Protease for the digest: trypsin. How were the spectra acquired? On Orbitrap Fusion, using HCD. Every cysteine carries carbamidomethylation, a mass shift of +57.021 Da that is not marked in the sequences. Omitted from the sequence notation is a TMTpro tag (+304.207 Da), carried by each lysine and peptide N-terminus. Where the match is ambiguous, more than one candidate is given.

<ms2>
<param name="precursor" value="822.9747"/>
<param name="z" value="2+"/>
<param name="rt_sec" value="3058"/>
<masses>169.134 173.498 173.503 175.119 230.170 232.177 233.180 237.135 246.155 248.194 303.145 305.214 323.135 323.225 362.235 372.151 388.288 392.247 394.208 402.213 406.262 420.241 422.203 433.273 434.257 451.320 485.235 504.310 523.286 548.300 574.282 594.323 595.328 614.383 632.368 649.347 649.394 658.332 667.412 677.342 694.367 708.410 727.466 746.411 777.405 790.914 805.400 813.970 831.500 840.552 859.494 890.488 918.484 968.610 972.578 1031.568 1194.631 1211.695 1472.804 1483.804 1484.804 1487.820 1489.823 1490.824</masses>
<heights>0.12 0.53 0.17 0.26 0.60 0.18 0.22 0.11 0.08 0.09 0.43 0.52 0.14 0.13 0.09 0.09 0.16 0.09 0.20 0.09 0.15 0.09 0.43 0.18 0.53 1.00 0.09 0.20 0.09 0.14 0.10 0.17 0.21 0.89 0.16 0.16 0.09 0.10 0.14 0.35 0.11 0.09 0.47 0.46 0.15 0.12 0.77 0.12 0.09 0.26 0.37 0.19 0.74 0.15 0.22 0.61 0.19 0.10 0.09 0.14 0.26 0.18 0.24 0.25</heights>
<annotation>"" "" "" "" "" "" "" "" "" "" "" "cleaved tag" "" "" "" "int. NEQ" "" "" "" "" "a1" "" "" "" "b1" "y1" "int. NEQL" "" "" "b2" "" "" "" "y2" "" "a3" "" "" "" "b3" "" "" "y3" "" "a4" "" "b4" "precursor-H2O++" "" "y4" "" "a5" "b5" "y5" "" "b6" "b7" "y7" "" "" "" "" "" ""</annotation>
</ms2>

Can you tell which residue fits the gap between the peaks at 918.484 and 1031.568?
Observed 113.084, residue mass 113.084, matched to leucine or isoleucine (L/I).

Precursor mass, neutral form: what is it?
First m/z − 1.00728, then × 2: 1643.935 Da.

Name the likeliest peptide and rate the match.
ENEQLLYK
How sure: 99%
Not ruled out: none close

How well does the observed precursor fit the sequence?
Theory gives m/z 822.9763; the error is then -1.9 ppm.

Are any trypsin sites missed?
Missed cleavages: none.